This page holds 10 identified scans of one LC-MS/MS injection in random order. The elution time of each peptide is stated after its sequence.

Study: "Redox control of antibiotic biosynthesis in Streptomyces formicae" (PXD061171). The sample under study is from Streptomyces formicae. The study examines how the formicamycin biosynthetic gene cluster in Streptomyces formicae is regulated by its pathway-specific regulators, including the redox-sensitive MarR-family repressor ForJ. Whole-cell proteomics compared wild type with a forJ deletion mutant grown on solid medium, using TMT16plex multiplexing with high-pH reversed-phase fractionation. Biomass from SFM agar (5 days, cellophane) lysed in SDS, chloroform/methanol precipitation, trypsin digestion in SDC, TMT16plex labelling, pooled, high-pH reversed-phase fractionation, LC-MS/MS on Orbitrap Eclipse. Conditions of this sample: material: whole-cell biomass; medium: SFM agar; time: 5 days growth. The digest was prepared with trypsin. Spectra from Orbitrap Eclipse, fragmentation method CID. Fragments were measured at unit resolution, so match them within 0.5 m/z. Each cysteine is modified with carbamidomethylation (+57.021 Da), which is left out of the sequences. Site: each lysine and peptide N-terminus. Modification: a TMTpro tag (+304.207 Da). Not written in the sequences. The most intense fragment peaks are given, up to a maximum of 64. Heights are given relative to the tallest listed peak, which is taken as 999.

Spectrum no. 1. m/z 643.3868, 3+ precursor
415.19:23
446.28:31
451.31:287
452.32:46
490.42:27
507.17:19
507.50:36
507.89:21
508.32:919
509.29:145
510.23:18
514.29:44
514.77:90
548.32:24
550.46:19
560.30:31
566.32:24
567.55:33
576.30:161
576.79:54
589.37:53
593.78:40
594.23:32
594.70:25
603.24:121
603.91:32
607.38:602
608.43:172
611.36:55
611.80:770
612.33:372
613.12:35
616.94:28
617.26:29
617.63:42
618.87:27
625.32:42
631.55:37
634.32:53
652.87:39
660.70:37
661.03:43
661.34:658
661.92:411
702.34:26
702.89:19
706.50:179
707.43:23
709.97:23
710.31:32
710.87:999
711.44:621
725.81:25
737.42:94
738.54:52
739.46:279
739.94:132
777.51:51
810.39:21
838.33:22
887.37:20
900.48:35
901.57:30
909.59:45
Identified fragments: 451.31 is y1+, 508.32 is y2+, 607.38 is y3+, 706.50 is y4+, 777.51 is y5+, 737.42 is b4+, 909.59 is b6+, 576.30 is b8++, 611.80 is b9++, 661.34 is b10++, 710.87 is b11++, 739.46 is b12++, 452.32 is y1+ isotope, 509.29 is y2+ isotope, 608.43 is y3+ isotope, 707.43 is y4+ isotope, 738.54 is b4+ isotope
Candidates, best first:
- GYIVTANQAVVGK [99%]
Recorded at 68.4 min

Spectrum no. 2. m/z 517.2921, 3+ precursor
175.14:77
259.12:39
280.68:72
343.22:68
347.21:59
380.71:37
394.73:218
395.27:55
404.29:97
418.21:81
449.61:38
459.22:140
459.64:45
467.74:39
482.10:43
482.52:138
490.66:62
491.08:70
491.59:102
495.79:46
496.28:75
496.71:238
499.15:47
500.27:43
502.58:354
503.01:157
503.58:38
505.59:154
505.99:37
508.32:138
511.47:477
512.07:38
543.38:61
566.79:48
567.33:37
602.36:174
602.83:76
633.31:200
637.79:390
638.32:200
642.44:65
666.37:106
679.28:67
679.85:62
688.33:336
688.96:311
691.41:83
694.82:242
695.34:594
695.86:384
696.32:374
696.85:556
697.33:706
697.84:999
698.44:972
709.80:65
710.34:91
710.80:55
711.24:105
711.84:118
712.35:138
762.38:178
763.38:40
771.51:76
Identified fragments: 175.14 is y1+, 347.21 is y3+, 418.21 is y4+, 633.31 is y6+, 762.38 is y7+, 495.79 is y9++, 404.29 is b1+, 394.73 is b4++, 459.22 is b5++, 566.79 is b7++, 602.36 is b8++, 637.79 is b9++, 688.33 is b10++, 259.12 is y2-NH3+, 543.38 is b2-NH3+, 642.44 is b3-NH3+, 771.51 is b4-NH3+, 511.47 is parent-H2O+++, 763.38 is y7+ isotope
Candidates, best first:
- VRVEENTAATR [99%]
Recorded at 38.7 min

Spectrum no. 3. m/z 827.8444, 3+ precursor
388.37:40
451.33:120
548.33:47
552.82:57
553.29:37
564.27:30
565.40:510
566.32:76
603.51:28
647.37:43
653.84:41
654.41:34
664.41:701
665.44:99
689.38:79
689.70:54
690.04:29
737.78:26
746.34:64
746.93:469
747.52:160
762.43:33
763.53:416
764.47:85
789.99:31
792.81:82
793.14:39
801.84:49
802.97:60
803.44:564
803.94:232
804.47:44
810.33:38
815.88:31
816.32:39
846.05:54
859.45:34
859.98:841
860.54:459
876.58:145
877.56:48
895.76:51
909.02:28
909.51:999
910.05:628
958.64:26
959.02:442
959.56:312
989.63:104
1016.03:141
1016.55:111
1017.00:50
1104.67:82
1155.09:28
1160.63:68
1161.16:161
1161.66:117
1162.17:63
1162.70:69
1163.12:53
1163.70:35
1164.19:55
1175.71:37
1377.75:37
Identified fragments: 451.33 is y1+, 565.40 is y2+, 664.41 is y3+, 763.53 is y4+, 876.58 is y5+, 989.63 is y6+, 1175.71 is y8+, 603.51 is b7++, 653.84 is b8++, 746.93 is b10++, 803.44 is b11++, 859.98 is b12++, 909.51 is b13++, 959.02 is b14++, 1016.03 is b15++, 548.33 is y2-NH3+, 647.37 is y3-NH3+, 1104.67 is y7+ or b6+, 566.32 is y2+ isotope, 665.44 is y3+ isotope, 764.47 is y4+ isotope, 877.56 is y5+ isotope
Candidates, best first:
- KGGPGVTTADLLVVNK [99%]
Recorded at 75.3 min

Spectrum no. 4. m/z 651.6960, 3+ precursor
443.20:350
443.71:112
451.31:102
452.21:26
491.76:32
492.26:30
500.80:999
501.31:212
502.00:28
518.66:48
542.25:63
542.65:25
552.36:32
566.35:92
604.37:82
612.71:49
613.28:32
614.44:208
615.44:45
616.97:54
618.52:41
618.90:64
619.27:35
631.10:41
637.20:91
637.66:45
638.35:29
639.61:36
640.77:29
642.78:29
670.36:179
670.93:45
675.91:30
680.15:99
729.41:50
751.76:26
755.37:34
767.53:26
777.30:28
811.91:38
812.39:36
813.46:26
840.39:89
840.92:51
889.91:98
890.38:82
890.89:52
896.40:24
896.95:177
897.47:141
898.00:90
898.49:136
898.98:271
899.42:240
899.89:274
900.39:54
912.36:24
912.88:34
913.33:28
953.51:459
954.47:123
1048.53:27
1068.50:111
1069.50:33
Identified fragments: 614.44 is y6+, 729.41 is y7+, 443.20 is y8++, 500.80 is y9++, 604.37 is b3+, 767.53 is b4+, 953.51 is b6+, 1068.50 is b7+, 670.36 is b9++, 840.39 is b13++, 889.91 is b14++, 615.44 is y6+ isotope, 954.47 is b6+ isotope, 1069.50 is b7+ isotope
Candidates, best first:
- SLVYADDRDGLLGVR [99%]
Recorded at 72.0 min

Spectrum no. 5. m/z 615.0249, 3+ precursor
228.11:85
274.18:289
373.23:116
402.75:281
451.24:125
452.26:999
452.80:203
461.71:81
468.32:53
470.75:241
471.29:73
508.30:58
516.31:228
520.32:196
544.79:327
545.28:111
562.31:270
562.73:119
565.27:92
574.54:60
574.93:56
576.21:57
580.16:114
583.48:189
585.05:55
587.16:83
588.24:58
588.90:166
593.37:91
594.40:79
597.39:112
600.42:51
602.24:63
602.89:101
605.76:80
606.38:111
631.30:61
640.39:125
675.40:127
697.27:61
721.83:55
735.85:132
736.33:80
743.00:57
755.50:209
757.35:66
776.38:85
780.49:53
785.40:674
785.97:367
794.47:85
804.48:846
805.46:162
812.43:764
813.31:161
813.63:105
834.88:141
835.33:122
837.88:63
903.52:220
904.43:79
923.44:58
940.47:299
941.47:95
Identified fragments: 274.18 is y2+, 373.23 is y3+, 583.48 is y5+, 640.39 is y6+, 755.50 is y7+, 812.43 is y8+, 940.47 is y9+, 470.75 is y9++, 520.32 is y10++, 585.05 is y11++, 562.31 is b3+, 675.40 is b4+, 804.48 is b5+, 903.52 is b6+, 452.26 is b6++, 516.31 is b7++, 544.79 is b8++, 602.24 is b9++, 735.85 is b12++, 785.40 is b13++, 834.88 is b14++, 468.32 is y4-H2O+, 794.47 is y8-H2O+, 923.44 is y9-NH3+, 593.37 is b9-H2O++, 776.38 is b13-H2O++ or a5+, 805.46 is b5+ isotope, 813.31 is y8+ isotope, 904.43 is b6+ isotope, 941.47 is y9+ isotope
Candidates, best first:
- IGSLEVQGDGPLVVR [99%]
Recorded at 79.4 min

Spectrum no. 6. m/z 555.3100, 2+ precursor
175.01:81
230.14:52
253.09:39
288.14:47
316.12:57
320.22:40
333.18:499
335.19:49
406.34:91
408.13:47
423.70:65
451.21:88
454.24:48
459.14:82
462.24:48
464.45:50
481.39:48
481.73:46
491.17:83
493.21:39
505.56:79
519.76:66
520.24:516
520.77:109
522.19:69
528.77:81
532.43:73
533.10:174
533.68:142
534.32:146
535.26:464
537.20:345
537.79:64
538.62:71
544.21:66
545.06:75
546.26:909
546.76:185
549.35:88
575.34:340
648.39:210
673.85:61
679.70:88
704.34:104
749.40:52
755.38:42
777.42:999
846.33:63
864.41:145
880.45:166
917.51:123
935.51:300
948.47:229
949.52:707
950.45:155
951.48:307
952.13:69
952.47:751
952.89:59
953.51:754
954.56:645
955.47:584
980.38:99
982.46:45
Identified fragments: 175.01 is y1+, 333.18 is y3+, 462.24 is y4+, 575.34 is y5+, 288.14 is y5++, 704.34 is y6+, 406.34 is b1+, 535.26 is b2+, 648.39 is b3+, 777.42 is b4+, 864.41 is b5+, 935.51 is b6+, 316.12 is y3-NH3+, 917.51 is b6-H2O+, 749.40 is a4+, 546.26 is parent-H2O++
Candidates, best first:
- TELESAR [99%]
Recorded at 39.9 min

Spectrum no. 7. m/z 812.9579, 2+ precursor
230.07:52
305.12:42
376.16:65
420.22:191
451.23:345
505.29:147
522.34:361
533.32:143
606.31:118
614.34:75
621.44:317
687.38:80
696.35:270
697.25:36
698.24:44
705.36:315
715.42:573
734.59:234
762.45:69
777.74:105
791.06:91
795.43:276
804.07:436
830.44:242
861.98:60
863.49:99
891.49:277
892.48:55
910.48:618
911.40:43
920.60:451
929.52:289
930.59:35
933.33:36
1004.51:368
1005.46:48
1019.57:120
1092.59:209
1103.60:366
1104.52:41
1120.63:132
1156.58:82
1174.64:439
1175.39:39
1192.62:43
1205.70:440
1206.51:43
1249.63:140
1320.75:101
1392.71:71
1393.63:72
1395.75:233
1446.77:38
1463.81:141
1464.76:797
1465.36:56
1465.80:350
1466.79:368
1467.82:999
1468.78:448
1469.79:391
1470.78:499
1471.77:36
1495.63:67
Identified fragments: 451.23 is y1+, 614.34 is y2+, 715.42 is y3+, 830.44 is y4+, 929.52 is y5+, 1092.59 is y6+, 1205.70 is y7+, 420.22 is b1+, 533.32 is b2+, 696.35 is b3+, 795.43 is b4+, 910.48 is b5+, 1174.64 is b7+, 1156.58 is b7-H2O+, 505.29 is a2+, 804.07 is parent-H2O++, 697.25 is b3+ isotope, 911.40 is b5+ isotope, 930.59 is y5+ isotope, 1206.51 is y7+ isotope
Candidates, best first:
- DLYVDTYK [99%]
Recorded at 68.7 min

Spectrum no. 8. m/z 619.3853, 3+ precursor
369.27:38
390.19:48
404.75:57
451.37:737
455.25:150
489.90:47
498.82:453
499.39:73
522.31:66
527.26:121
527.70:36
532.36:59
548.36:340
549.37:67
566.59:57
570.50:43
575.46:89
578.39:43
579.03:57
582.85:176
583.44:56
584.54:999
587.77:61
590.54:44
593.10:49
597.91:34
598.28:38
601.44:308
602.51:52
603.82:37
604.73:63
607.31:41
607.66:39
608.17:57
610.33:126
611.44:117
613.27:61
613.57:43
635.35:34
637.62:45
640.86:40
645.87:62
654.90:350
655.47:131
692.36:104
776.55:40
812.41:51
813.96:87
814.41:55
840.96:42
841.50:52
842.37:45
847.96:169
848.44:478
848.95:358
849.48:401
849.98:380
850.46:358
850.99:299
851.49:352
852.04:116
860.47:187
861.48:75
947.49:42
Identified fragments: 451.37 is y1+, 548.36 is y2+, 635.35 is y3+, 692.36 is y4+, 860.47 is y6+, 947.49 is y7+, 455.25 is b3++, 498.82 is b4++, 582.85 is b6++, 654.90 is b8++, 549.37 is y2+ isotope, 861.48 is y6+ isotope
Candidates, best first:
- KATSPAGSPK [99%]
Recorded at 43.4 min

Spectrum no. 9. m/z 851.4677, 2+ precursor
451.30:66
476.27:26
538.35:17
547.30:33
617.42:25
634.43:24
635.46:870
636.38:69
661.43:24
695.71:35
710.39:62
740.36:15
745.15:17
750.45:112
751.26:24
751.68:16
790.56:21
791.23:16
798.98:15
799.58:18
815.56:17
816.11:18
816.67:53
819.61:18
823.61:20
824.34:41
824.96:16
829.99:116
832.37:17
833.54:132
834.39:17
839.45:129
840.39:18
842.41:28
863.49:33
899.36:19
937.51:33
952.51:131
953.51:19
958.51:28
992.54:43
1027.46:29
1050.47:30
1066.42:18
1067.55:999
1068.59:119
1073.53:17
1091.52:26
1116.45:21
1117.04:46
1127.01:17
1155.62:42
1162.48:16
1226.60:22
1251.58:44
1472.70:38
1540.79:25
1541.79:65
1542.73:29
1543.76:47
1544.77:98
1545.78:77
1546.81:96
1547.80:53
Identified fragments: 451.30 is y1+, 538.35 is y2+, 635.46 is y3+, 750.45 is y4+, 863.49 is y5+, 992.54 is y6+, 1155.62 is y7+, 1226.60 is y8+, 476.27 is b2+, 547.30 is b3+, 710.39 is b4+, 839.45 is b5+, 952.51 is b6+, 1067.55 is b7+, 1251.58 is b9+, 617.42 is y3-H2O+, 1050.47 is b7-NH3+, 842.41 is parent-H2O++, 636.38 is y3+ isotope, 751.26 is y4+ isotope, 840.39 is b5+ isotope, 953.51 is b6+ isotope, 1068.59 is b7+ isotope
Candidates, best first:
- GNAYEIDPSK [99%]
Recorded at 57.7 min

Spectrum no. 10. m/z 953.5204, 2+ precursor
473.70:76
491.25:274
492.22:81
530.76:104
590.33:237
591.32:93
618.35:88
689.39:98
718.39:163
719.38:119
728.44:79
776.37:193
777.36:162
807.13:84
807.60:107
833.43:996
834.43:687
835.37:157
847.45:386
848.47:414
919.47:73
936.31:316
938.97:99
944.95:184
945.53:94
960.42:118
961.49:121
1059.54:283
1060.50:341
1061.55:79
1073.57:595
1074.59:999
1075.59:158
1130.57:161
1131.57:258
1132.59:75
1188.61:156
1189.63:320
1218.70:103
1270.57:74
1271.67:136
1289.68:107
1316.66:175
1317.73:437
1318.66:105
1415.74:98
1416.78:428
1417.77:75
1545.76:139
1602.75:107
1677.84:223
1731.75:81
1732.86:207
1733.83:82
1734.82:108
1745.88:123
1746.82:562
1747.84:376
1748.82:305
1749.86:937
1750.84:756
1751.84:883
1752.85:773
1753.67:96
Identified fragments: 618.35 is y5+, 689.39 is y6+, 776.37 is y7+, 847.45 is y8+, 960.42 is y9+, 1073.57 is y10+, 1188.61 is y11+, 1316.66 is y12+, 1415.74 is y13+, 491.25 is b2+, 590.33 is b3+, 718.39 is b4+, 833.43 is b5+, 1059.54 is b7+, 1130.57 is b8+, 1270.57 is b10-H2O+, 1271.67 is b10-NH3+, 492.22 is b2+ isotope, 591.32 is b3+ isotope, 834.43 is b5+ isotope
Candidates, best first:
- GEVQDLIASAWSAVR [99%]
Recorded at 102.7 min